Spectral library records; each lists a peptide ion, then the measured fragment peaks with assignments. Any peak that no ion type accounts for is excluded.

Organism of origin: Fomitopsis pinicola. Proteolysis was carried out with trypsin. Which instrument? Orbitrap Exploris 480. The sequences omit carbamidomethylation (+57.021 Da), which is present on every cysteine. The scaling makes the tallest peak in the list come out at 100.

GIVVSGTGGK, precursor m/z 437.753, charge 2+
- 129.102  31.86 (y1-H2O)
- 143.118  100.00 (a2)
- 147.113  16.85 (y1)
- 171.112  45.21 (b2)
- 204.133  11.02 (y2)
- 261.156  15.09 (y3)
- 270.181  16.70 (b3)
- 419.224  15.56 (y5)
- 506.256  69.78 (y6)
- 605.325  55.03 (y7)
- 704.393  48.10 (y8)
Certainty: very strong